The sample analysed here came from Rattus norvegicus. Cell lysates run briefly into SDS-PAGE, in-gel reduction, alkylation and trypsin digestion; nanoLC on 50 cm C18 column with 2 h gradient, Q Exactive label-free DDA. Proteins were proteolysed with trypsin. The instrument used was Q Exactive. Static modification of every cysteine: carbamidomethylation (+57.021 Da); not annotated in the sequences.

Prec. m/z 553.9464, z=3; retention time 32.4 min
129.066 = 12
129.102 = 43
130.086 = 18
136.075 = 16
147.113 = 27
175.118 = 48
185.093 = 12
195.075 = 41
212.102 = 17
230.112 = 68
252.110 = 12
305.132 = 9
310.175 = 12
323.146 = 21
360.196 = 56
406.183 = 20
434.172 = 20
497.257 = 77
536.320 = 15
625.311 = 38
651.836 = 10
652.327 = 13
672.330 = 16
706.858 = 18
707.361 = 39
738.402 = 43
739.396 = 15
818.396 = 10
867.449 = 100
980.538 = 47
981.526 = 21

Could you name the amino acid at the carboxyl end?
Residue: arginine (R).

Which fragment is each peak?
175.118 y1+; 212.102 b2-H2O+; 230.112 b2+; 252.110 NH internal; 323.146 ANH internal; 360.196 y3+; 497.257 y4+; 625.311 y5+; 651.836 y11++; 706.858 y12-H2O++; 707.361 y12-NH3++; 738.402 y6+; 867.449 y7+; 980.538 y8+

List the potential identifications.
TQQANHIELQHGQR
Confidence in the match: high

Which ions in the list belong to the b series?
b2.

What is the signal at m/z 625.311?
m/z 625.311 is y5+: the last 5 residues (QHGQR), charge 1+.